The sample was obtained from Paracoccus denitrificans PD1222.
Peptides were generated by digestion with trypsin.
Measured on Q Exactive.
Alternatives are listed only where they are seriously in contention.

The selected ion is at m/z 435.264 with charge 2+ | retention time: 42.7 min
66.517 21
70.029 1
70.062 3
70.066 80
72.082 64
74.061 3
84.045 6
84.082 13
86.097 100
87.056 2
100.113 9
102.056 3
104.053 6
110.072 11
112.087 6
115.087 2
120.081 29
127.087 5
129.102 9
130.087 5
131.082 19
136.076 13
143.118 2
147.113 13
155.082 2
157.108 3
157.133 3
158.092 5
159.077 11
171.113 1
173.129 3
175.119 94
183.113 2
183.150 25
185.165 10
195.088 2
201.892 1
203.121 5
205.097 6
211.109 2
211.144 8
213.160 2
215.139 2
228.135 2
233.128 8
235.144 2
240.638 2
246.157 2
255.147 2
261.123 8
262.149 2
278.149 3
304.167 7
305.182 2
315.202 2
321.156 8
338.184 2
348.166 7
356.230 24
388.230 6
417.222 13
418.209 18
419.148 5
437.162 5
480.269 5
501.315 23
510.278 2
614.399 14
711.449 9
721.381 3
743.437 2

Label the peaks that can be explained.
175.119 is y1 +R, 388.230 is y3 +NV, 501.315 is y4 +L, 614.399 is y5 +L, 711.449 is y6 +P, 356.230 is y6++, 159.077 is b2 +SA, 157.108 is y1-H2O, 158.092 is y1-NH3, 131.082 is a2, 228.135 is a3, 183.150 is internal-PL-CO, 211.144 is internal-PL, 70.066 is imm. P, 72.082 is imm. V, 86.097 is imm. L/I, 87.056 is imm. N, 112.087 is imm. R-NH3

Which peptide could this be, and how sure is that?
SAPLLNVR
ID confidence: near certain, 98%

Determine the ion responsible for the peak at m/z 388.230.
m/z 388.230 corresponds to y3, i.e. the last 3 residues (NVR), charge 1+.

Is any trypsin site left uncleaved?
None present.

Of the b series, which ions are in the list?
b2.

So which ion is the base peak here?
The signal at m/z 86.097 is annotated imm. L/I: the immonium ion of leucine or isoleucine.